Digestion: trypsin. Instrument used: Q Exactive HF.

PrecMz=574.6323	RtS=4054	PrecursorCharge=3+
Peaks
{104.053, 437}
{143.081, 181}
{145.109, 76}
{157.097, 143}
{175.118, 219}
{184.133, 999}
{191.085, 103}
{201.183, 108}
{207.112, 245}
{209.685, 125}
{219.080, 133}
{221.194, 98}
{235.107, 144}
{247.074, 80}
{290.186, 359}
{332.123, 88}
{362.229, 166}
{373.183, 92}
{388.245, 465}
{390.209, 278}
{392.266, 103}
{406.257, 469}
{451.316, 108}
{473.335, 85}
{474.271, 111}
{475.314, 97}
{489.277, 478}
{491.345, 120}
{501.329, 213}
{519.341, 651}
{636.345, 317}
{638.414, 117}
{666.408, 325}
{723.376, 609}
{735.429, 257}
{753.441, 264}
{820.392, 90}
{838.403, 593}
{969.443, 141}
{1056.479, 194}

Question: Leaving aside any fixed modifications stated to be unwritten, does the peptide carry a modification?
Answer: Yes, the following: an iTRAQ 8-plex tag on the N-terminus.

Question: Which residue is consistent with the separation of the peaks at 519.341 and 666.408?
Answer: They sit 147.067 apart, and that matches phenylalanine (F) (residue mass 147.068).

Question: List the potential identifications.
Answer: [+304.2054]-TIFSMDSFVNTR [0.99]

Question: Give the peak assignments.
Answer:
| m/z | ion |
|---|---|
| 175.118 | y(1) |
| 390.209 | y(3) |
| 489.277 | y(4) |
| 636.345 | y(5) |
| 723.376 | y(6) |
| 838.403 | y(7) |
| 969.443 | y(8) |
| 1056.479 | y(9) |
| 406.257 | b(1) |
| 519.341 | b(2) |
| 666.408 | b(3) |
| 753.441 | b(4) |
| 373.183 | y(3)-NH3 |
| 820.392 | y(7)-H2O |
| 501.329 | b(2)-H2O |
| 735.429 | b(4)-H2O |
| 491.345 | a(2) |
| 638.414 | a(3) |
| 191.085 | SM-CO internal |
| 207.112 | FS-CO internal |
| 219.080 | SM internal |
| 235.107 | FS internal |
| 247.074 | MD internal |
| 104.053 | Imm-M |

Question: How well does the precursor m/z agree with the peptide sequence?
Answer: We calculate m/z 574.6326, so the error is -0.6 ppm.